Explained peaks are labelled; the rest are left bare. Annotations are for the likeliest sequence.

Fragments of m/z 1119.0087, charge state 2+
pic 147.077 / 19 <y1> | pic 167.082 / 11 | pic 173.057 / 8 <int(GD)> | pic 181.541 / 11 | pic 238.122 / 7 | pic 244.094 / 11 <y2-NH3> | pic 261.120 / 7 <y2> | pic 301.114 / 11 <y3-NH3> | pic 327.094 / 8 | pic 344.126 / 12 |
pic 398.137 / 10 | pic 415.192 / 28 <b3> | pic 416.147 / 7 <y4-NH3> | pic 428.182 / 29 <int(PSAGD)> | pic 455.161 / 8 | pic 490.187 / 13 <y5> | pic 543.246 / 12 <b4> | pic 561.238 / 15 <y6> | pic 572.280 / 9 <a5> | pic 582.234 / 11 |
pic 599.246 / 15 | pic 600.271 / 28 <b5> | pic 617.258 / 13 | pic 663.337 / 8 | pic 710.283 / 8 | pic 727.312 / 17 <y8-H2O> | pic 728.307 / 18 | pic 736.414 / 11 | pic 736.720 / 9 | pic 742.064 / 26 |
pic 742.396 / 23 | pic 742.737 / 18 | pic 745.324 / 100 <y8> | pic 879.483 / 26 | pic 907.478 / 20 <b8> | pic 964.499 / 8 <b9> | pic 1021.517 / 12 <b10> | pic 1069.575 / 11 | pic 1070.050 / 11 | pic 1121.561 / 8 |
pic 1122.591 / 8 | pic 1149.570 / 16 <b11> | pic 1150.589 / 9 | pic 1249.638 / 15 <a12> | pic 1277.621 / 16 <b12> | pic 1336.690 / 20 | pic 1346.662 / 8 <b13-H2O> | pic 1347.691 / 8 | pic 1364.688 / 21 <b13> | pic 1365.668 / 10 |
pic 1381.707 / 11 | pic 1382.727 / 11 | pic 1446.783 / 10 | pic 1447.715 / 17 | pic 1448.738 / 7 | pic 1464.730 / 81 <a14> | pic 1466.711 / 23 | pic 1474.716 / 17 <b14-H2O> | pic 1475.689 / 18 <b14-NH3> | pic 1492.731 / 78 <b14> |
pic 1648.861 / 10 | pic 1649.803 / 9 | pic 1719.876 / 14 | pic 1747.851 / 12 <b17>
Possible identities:
- EERQGPPLGGQQSQPSAGDGNQ 0.99
Mods: none | Elemental formula: C89H141N31O37 | Precursor mass error: -3.4 ppm | Explained intensity: 58% | Residues the ladder does not order: E1-R3, P6-L8, P15-S16, G18-G20

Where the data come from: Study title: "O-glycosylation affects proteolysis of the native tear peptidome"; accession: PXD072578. The sample was prepared from Homo sapiens. Sample details: material: tear fluid; extract: endogenous peptides (10 kDa filtrate). Which protease was used? None; the peptides were measured undigested. Data were collected with HCD fragmentation on Orbitrap Eclipse.